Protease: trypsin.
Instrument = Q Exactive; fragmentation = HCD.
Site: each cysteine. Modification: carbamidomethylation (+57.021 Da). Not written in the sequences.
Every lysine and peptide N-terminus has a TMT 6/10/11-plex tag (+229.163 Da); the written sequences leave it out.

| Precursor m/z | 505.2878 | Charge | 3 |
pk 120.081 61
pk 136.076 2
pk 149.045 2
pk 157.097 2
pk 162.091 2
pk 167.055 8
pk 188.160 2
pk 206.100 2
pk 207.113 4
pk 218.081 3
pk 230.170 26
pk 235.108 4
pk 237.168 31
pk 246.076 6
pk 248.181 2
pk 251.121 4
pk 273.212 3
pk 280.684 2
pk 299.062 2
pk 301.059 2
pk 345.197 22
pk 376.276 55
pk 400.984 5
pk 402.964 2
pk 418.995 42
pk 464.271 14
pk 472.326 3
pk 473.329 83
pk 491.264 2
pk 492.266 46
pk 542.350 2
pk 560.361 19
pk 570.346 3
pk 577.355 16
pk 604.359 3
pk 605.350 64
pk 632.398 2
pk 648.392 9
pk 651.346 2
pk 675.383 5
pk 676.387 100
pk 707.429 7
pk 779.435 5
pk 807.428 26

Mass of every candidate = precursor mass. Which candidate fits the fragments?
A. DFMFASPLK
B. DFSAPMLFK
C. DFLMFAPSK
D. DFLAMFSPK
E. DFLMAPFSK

Candidate D: DFLAMFSPK.

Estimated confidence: 99%
Assigned peaks: immonium F 120.081 | internal FS-CO 207.113 | intact tag 230.170 | internal FS 235.108 | y2 2+ 237.168 | y3 2+ 280.684 | b1 345.197 | y1 376.276 | a2 464.271 | y2 473.329 | b2 492.266 | y3-H2O 542.350 | y3 560.361 | a3 577.355 | b3 605.350 | a4 648.392 | b4 676.387 | y4 707.429 | a5 779.435 | b5 807.428